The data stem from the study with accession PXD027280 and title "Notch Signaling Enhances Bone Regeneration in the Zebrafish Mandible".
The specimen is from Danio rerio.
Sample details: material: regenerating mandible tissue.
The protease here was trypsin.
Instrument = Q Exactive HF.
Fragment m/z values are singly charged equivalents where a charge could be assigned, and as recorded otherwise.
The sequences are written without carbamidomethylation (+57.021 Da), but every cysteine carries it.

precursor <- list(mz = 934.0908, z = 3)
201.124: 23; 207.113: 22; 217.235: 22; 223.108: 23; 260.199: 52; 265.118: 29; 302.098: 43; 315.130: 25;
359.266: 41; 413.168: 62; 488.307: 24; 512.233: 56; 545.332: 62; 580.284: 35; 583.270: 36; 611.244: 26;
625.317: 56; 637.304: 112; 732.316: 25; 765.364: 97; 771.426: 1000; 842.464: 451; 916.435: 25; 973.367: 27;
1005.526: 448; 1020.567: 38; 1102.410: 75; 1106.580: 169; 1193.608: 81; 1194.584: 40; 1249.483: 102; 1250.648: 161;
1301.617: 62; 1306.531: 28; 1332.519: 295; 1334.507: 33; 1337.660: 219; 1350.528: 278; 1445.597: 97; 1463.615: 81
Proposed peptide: ADDSSCSLHEFTISGSTYAPEGEVLK
Probability: 99%
Modified residues: only the fixed ones; Matched intensity: 83%; Bond coverage: 15 of 25; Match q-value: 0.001; Source protein: Calcium-transporting ATPase (atp2a3, A0A2R8QJH4); Species: Danio rerio; Measured neutral mass: 2799.251 Da
Assignments:
201.12: internal SL
260.20: y2
265.12: internal TY
302.10: b3
359.27: y3
413.17: internal PEGE
488.31: y4
512.23: internal PEGEV
545.33: y5
625.32: internal PEGEVL
732.32: b13²⁺
771.43: y7
842.46: y8
973.37: b9
1005.53: y9
1102.41: b10
1106.58: y10
1193.61: y11
1249.48: b11
1332.52: b12-H2O
1337.66: y13
1350.53: b12
1445.60: b13-H2O
1463.62: b13